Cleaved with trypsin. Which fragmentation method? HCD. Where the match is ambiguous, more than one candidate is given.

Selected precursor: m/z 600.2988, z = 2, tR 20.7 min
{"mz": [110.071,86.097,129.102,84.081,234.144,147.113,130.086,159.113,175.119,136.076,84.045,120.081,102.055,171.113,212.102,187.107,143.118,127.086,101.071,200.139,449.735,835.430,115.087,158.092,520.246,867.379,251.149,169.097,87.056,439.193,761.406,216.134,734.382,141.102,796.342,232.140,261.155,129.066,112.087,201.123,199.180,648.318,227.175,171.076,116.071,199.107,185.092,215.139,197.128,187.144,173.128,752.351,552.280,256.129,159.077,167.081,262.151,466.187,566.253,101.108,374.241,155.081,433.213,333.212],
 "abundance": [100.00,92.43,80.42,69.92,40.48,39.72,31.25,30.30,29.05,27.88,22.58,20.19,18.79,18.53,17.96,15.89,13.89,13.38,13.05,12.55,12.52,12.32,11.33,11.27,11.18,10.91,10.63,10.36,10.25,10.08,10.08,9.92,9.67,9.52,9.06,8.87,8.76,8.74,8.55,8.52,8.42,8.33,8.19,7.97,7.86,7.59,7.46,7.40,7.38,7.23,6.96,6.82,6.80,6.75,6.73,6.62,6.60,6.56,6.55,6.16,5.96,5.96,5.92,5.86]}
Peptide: N[Deamidated]SVHLEDAVSK (confidence 95%)
Mods: deamidation on N1; Elemental formula: C50H82N14O20; Calculated mass: 1198.5830 Da; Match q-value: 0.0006; Measured neutral mass: 1198.583 Da; Order not shown by the fragments: N1-V3, E6-D7
Peak assignments: 84.045 (imm. E-H2O); 84.081 (imm. K-NH3); 86.097 (imm. L/I); 101.108 (imm. K); 102.055 (imm. E); 110.071 (imm. H); 129.102 (y1-H2O); 130.086 (y1-NH3); 147.113 (y1); 216.134 (y2-H2O); 234.144 (y2); 333.212 (y3); 439.193 (b4); 449.735 (y8++); 552.280 (b5); 648.318 (y6); 761.406 (y7); 796.342 (b7); 867.379 (b8)